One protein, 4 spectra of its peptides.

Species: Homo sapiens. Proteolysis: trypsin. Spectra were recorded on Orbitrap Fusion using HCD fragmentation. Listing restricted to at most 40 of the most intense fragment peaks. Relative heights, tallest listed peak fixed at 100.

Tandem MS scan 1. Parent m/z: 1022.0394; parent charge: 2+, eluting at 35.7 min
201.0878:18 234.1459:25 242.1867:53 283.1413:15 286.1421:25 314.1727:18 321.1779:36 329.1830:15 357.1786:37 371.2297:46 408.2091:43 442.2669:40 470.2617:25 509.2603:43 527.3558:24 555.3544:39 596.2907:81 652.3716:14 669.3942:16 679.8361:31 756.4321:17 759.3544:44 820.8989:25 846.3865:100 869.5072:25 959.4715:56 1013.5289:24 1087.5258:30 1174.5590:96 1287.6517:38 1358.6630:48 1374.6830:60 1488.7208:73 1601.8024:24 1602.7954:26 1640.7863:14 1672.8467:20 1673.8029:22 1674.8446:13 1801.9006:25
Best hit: LKEALNSLSQLSYSTSSSK
Reliability: secure, 99%
Not ruled out: none close
Ion assignments: 234.1459 (y2 +SK), 321.1779 (y3 +S), 408.2091 (y4 +S), 509.2603 (y5 +T), 596.2907 (y6 +S), 759.3544 (y7 +Y), 846.3865 (y8 +S), 959.4715 (y9 +L), 1087.5258 (y10 +Q), 1174.5590 (y11 +S), 1287.6517 (y12 +L), 1374.6830 (y13 +S), 1488.7208 (y14 +N), 1601.8024 (y15 +L), 1672.8467 (y16 +A), 1801.9006 (y17 +E), 242.1867 (b2 +LK), 371.2297 (b3 +E), 442.2669 (b4 +A), 555.3544 (b5 +L), 669.3942 (b6 +N), 756.4321 (b7 +S), 869.5072 (b8 +L), 652.3716 (b6-NH3), 470.2617 (b9-NH3(2+)), 527.3558 (a5), 1013.5289 (precursor-NH3(2+)), 201.0878 (internal-EA), 314.1727 (internal-EAL), 329.1830 (internal-KEA), 1602.7954 (y15 13C)

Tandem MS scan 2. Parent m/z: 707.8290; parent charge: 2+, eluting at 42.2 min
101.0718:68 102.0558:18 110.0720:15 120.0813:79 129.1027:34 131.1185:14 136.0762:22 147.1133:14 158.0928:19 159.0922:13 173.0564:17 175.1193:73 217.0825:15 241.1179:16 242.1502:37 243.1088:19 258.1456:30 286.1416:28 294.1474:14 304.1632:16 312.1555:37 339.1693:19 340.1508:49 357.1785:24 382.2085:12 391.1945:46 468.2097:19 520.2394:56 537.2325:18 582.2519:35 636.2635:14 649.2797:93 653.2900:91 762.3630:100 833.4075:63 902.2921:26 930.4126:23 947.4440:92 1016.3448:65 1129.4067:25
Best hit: [Gln->pyro-Glu]-QDLQNALEESER
Reliability: secure, 99%
Not ruled out: none close
Ion assignments: 175.1193 (y1 +R), 304.1632 (y2 +E), 391.1945 (y3 +S), 520.2394 (y4 +E), 649.2797 (y5 +E), 762.3630 (y6 +L), 833.4075 (y7 +A), 947.4440 (y8 +N), 340.1508 (b3 +[Gln->pyro-Glu]-QDL), 468.2097 (b4 +Q), 582.2519 (b5 +N), 653.2900 (b6 +A), 158.0928 (y1-NH3), 930.4126 (y8-NH3), 636.2635 (b6-NH3), 312.1555 (a3), 217.0825 (internal-ES), 242.1502 (internal-LQ), 243.1088 (internal-QN), 357.1785 (internal-DLQ), 101.0718 (imm. Q), 102.0558 (imm. E)

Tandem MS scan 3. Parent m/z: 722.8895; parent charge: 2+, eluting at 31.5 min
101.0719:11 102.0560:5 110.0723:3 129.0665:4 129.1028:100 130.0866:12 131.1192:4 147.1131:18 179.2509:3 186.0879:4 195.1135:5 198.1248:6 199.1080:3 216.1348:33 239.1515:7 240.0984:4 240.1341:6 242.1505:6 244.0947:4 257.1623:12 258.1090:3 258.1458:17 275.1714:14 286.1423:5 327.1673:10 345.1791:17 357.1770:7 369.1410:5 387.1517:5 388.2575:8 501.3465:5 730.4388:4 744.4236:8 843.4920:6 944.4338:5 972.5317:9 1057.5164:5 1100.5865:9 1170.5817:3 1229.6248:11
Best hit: SKEQEVNELLQK
Reliability: secure, 99%
Not ruled out: none close
Ion assignments: 147.1131 (y1 +K), 275.1714 (y2 +Q), 388.2575 (y3 +L), 501.3465 (y4 +L), 744.4236 (y6 +NE), 843.4920 (y7 +V), 972.5317 (y8 +E), 1100.5865 (y9 +Q), 1229.6248 (y10 +E), 216.1348 (b2 +SK), 345.1791 (b3 +E), 944.4338 (b8), 1057.5164 (b9 +L), 1170.5817 (b10 +L), 129.1028 (y1-H2O), 130.0866 (y1-NH3), 257.1623 (y2-H2O), 258.1458 (y2-NH3), 198.1248 (b2-H2O), 199.1080 (b2-NH3), 327.1673 (b3-H2O), 240.0984 (internal-EQ-H2O), 242.1505 (internal-LQ), 244.0947 (internal-NE), 258.1090 (internal-EQ), 357.1770 (internal-QEV), 369.1410 (internal-EQE-H2O), 387.1517 (internal-EQE), 101.0719 (imm. Q), 102.0560 (imm. E)

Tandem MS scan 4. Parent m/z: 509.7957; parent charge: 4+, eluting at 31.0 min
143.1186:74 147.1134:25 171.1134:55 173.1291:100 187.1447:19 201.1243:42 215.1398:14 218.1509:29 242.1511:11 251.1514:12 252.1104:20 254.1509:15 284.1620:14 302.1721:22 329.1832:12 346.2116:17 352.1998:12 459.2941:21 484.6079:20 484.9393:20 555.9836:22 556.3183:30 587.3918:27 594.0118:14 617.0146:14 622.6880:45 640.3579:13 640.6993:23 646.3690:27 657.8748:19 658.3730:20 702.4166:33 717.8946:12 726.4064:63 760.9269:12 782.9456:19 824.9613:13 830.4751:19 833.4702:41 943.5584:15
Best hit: VASLTLHNKELQDKLQAK
Reliability: secure, 99%
Not ruled out: none close
Ion assignments: 147.1134 (y1 +K), 218.1509 (y2 +A), 346.2116 (y3 +Q), 459.2941 (y4 +L), 587.3918 (y5 +K), 702.4166 (y6 +D), 830.4751 (y7 +Q), 943.5584 (y8 +L), 657.8748 (y11(2+) +NKE), 726.4064 (y12(2+) +H), 484.6079 (y12(3+)), 782.9456 (y13(2+) +L), 833.4702 (y14(2+) +T), 555.9836 (y14(3+)), 622.6880 (y16(3+) +SL), 646.3690 (y17(3+) +A), 171.1134 (b2 +VA), 201.1243 (y2-NH3), 329.1832 (y3-NH3), 717.8946 (y12-NH3(2+)), 824.9613 (y14-NH3(2+)), 143.1186 (a2), 187.1447 (internal-LT-CO), 215.1398 (internal-LT), 242.1511 (internal-LQ), 251.1514 (internal-LH), 252.1104 (internal-HN), 284.1620 (internal-SLT-H2O), 302.1721 (internal-SLT), 352.1998 (internal-TLH), 484.9393 (y12(3+) 13C), 556.3183 (y14(3+) 13C), 658.3730 (y11(2+) 13C)

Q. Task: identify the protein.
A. Ankycorbin (RAI14, Q9P0K7).

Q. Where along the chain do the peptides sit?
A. VASLTLHNKELQDKLQAK (356-373), QDLQNALEESER (537-548), SKEQEVNELLQK (844-855), LKEALNSLSQLSYSTSSSK (894-912).

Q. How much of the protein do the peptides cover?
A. Residue count: 61 covered of 980 total (6%).